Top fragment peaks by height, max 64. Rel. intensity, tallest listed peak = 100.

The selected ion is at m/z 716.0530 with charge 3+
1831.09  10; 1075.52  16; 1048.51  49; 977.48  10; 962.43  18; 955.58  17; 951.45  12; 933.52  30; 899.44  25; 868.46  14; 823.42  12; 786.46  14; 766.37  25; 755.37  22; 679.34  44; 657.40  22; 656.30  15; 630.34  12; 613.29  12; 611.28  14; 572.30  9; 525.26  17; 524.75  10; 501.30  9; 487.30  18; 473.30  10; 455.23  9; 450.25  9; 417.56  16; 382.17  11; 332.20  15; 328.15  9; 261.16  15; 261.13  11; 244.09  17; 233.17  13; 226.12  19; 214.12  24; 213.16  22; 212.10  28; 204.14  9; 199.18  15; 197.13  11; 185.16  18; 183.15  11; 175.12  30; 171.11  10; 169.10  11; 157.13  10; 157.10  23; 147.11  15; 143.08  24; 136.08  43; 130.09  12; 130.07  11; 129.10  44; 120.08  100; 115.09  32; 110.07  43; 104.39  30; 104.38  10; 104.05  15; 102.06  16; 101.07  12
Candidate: HLLHEVTSPQAFEGLALAGR 90%
Mods: none
Calculated monoisotopic mass: 2145.1331 Da
Matched intensity: 27%
Cleavages seen: 7 of 19
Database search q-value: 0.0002
Protein match: 3-isopropylmalate dehydratase large subunit (leuC, Q7WKH6)
Residues whose order the peaks leave open: H1-H4, V6-A11, G14-L15, A16-G19
Peak annotations: 101.07 = Q immonium | 102.06 = E immonium | 110.07 = H immonium | 120.08 = F immonium | 175.12 = y1 | 450.25 = b8-H2O 2+ | 473.30 = a4 | 487.30 = y5 | 501.30 = b4 | 630.34 = b5 | 657.40 = y7 | 786.46 = y8 | 823.42 = y16 2+ | 933.52 = y9

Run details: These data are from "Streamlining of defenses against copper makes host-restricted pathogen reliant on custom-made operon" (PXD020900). In terms of species, the sample is from Bordetella bronchiseptica. The sample: material: cells; medium: Stainer-Scholte medium. The peptides come from proteins digested with trypsin. MS/MS acquired on Q Exactive.